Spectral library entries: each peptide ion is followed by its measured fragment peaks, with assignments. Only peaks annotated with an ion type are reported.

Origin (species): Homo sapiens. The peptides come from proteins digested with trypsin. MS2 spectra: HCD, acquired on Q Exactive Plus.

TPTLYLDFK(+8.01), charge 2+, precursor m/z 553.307
[120.08, 0.50] [F immonium] [136.08, 0.57] [Y immonium] [137.12, 0.37] [y1-H2O]
[155.13, 0.38] [y1] [171.11, 0.64] [a2] [181.10, 0.16] [b2-H2O]
[187.14, 0.52] [internal TL-CO] [197.13, 0.07] [internal TL-H2O] [199.11, 0.55] [b2]
[215.14, 0.19] [internal TL] [249.16, 0.11] [internal LY-CO] [277.16, 0.11] [internal LY]
[282.15, 0.12] [b3-H2O] [284.18, 0.08] [y2-H2O] [294.18, 0.12] [internal PTL-H2O]
[300.16, 0.12] [b3] [302.20, 1.00] [y2] [312.19, 0.08] [internal PTL]
[360.19, 0.04] [internal TLY-H2O] [378.20, 0.11] [internal TLY] [385.24, 0.04] [a4]
[392.18, 0.21] [internal YLD] [395.23, 0.08] [b4-H2O] [413.24, 0.10] [b4]
[417.22, 0.24] [y3] [502.78, 0.24] [y8++] [505.27, 0.06] [internal LYLD]
[530.31, 0.27] [y4] [558.30, 0.04] [b5-H2O] [675.36, 0.03] [y5-H2O]
[693.37, 0.62] [y5] [703.37, 0.11] [internal PTLYLD] [804.42, 0.05] [b7]
[806.46, 0.43] [y6] [889.49, 0.07] [y7-H2O] [907.50, 0.69] [y7]
[1004.56, 0.11] [y8]
Reliability: 99%

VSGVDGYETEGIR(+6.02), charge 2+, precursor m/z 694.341
[159.11, 0.19] [a2] [169.10, 0.07] [b2-H2O] [181.14, 0.12] [y1]
[187.11, 0.20] [b2] [216.13, 0.05] [a3] [226.12, 0.36] [b3-H2O]
[244.13, 0.26] [b3] [272.13, 0.06] [internal GVD] [336.12, 0.11] [internal DGY]
[351.24, 0.16] [y3] [359.15, 0.13] [internal SGVD] [480.29, 0.05] [y4]
[581.34, 0.18] [y5] [635.80, 0.03] [y12-H2O++] [685.82, 0.05] [precursor-NH3++]
[710.38, 0.28] [y6] [873.44, 0.15] [y7] [930.46, 0.75] [y8]
[1027.49, 0.05] [y9-H2O] [1028.48, 0.06] [y9-NH3] [1045.49, 1.00] [y9]
[1144.57, 0.09] [y10] [1201.58, 0.31] [y11] [1270.61, 0.07] [y12-H2O]
[1288.61, 0.22] [y12]
Reliability: 99%